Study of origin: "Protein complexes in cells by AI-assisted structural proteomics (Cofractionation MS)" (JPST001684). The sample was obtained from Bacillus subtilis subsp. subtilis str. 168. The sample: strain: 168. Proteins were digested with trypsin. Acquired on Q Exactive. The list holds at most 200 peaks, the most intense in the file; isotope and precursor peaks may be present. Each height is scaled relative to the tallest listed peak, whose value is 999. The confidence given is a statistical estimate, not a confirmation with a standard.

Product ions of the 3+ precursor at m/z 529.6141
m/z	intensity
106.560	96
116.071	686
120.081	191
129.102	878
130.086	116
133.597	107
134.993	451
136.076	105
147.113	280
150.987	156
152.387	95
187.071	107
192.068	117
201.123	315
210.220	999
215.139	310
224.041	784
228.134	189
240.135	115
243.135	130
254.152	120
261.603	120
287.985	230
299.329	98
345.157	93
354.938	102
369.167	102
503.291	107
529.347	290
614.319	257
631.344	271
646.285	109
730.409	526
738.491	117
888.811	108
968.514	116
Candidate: EGVLTEEVVQNIEK
Probability: 90%
Close rivals: none
Modified residues: none
Elemental formula: C68H115N17O26
Theoretical neutral mass: 1585.8199 Da
Mass error: +0.3 ppm
Matched intensity: 27%
Precursor neutral mass: 1585.820 Da
Order not fixed by the main ion series: E1-G2, V3-V8, Q10-E13
Peak identities: 129.10 (y1-H2O+); 730.41 (y6+); 147.11 (y1+); 631.34 (y5+); 614.32 (y5-NH3+); 130.09 (y1-NH3+); 187.07 (b2+)